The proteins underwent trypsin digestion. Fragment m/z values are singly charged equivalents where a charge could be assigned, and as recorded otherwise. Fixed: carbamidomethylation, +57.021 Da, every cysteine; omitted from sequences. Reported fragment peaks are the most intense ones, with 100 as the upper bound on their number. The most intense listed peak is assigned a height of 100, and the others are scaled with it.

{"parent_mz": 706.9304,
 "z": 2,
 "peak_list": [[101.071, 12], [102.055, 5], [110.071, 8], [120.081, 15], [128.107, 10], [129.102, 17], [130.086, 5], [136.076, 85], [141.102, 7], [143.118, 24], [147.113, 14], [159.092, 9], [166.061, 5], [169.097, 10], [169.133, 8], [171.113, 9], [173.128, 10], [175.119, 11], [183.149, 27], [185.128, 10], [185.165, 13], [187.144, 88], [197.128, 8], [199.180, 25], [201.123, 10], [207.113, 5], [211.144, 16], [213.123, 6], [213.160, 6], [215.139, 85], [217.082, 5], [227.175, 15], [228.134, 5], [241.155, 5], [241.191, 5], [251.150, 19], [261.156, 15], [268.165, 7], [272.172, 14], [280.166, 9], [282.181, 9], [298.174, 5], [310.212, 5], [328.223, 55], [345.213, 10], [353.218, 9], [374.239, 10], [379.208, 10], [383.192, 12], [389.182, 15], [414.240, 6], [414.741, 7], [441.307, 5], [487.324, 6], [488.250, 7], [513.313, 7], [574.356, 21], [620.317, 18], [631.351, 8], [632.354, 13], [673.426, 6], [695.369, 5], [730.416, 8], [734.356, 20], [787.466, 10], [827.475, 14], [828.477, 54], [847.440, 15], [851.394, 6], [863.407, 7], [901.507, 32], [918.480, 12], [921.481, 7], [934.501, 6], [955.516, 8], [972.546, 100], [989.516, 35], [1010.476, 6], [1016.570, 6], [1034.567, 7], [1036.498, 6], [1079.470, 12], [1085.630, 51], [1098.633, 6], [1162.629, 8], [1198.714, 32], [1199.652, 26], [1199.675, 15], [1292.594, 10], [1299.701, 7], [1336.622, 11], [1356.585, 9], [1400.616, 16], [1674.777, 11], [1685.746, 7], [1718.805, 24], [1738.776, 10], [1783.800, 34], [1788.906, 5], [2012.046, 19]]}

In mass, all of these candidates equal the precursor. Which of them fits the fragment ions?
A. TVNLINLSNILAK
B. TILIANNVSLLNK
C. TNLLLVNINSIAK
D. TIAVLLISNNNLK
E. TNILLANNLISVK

The peptide is TILIANNVSLLNK (B). Matched b and y ions per candidate: 2 for A, 14 for B, 1 for C, 4 for D and 3 for E.

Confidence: firm, 99%
Peaks accounted for: 129.102 -> y1-H2O | 130.086 -> y1-NH3 | 147.113 -> y1 | 187.144 -> a2 | 197.128 -> b2-H2O | 215.139 -> b2 | 261.156 -> y2 | 310.212 -> b3-H2O | 328.223 -> b3 | 374.239 -> y3 | 441.307 -> b4 | 487.324 -> y4 | 574.356 -> y5 | 673.426 -> y6 | 787.466 -> y7 | 901.507 -> y8 | 955.516 -> y9-NH3 | 972.546 -> y9 | 1085.630 -> y10 | 1198.714 -> y11